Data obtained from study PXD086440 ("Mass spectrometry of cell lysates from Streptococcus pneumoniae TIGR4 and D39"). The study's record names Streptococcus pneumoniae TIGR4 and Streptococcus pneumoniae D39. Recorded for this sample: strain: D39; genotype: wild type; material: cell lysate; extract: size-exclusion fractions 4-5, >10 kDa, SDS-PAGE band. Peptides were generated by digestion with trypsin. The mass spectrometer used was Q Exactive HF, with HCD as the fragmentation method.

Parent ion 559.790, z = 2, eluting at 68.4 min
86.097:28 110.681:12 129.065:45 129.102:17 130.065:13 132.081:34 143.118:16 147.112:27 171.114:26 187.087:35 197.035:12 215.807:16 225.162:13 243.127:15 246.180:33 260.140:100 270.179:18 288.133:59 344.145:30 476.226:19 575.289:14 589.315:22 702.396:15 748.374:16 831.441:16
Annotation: 260.14 -> a2, 288.13 -> b2, 246.18 -> y2, 344.15 -> int(IDD), 86.10 -> Imm-L/I, 147.11 -> y1, 589.32 -> y5, 129.10 -> y1-18, 831.44 -> y7, 702.40 -> y6
Ranking:
  TWEIIDDVK, 65%
  TWEILDDVK, 35%
Leucine and isoleucine cannot be told apart here.